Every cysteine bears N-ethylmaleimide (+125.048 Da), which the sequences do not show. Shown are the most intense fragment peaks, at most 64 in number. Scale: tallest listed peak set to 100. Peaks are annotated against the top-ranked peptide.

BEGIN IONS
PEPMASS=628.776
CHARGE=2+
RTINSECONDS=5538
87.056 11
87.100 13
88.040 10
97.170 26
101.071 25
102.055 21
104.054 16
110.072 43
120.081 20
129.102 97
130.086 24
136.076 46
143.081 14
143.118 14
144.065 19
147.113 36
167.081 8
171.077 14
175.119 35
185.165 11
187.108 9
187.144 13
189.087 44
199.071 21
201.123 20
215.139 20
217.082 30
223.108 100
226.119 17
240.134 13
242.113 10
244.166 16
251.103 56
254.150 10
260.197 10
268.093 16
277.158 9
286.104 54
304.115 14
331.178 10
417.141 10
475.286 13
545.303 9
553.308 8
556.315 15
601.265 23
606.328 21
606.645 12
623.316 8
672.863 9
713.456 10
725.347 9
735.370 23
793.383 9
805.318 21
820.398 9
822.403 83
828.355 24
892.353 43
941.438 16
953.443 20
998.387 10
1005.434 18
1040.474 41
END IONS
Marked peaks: 88.040 a1; 101.071 immonium Q; 102.055 immonium E; 104.054 immonium M; 129.102 y1-H2O; 130.086 y1-NH3; 147.113 y1; 189.087 a2; 199.071 b2-H2O; 217.082 b2; 260.197 y2; 286.104 b3-H2O; 304.115 b3; 417.141 b4-H2O; 475.286 y4; 606.328 y5; 735.370 y6; 822.403 y7; 953.443 y8; 1040.474 y9
Rank 1: DTSMSEMSQLK 99%
Mods: none
Explained intensity: 42%
Precursor neutral mass: 1255.537 Da

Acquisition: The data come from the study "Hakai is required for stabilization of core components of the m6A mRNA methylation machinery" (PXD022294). Sample organism: Drosophila melanogaster. Recorded for this sample: strain: S2R+; material: cells; genotype: control knockdown (lacZ dsRNA). The proteins underwent trypsin digestion. Measured on Q Exactive Plus (HCD).